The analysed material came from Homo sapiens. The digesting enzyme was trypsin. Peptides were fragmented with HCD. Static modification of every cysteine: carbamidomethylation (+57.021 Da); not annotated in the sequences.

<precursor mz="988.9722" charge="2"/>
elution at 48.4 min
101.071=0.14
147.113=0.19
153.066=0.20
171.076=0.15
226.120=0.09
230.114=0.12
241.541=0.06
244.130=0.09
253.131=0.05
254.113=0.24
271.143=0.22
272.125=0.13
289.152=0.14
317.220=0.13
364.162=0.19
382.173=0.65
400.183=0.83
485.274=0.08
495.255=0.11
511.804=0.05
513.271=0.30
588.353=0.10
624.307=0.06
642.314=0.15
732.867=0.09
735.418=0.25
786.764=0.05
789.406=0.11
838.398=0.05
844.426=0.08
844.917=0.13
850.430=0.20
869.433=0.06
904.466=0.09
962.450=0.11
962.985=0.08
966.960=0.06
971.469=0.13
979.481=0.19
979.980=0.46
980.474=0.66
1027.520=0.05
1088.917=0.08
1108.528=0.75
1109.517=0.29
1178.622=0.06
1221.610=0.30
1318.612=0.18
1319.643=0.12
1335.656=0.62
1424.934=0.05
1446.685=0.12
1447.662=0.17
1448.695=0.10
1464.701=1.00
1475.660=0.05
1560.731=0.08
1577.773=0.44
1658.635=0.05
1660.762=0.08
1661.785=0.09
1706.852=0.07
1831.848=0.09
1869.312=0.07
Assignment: (ac)-AGTQIENIEEDFRDGLK, probability 0.90
Modified residues: acetylation on the N-terminus | Bond coverage: 13 of 16 | From protein: Alpha-actinin-1 (ACTN1, P12814) | Protein positions: 48-64 | Neutral mass: 1975.930 Da
Fragment matches: immonium Q = 101.07, y1 = 147.11, b2-H2O = 153.07, b2 = 171.08, int TQ = 230.11, a3 = 244.13, b3-H2O = 254.11, b3 = 272.13, y3 = 317.22, b4-H2O = 382.17, b4 = 400.18, a5 = 485.27, b5-H2O = 495.26, b5 = 513.27, y5 = 588.35, b6-H2O = 624.31, b6 = 642.31, y6 = 735.42, y13++ = 789.41, y14-H2O++ = 844.43, y14-NH3++ = 844.92, y7 = 850.43, b8 = 869.43, y8-NH3 = 962.45, y8 = 979.48, precursor-H2O++ = 979.98, precursor-NH3++ = 980.47, y9 = 1108.53, b10-H2O = 1109.52, y10 = 1221.61, y11-NH3 = 1318.61, y11 = 1335.66, y12-H2O = 1446.69, y12-NH3 = 1447.66, y12 = 1464.70, y13-NH3 = 1560.73, y13 = 1577.77, b14 = 1660.76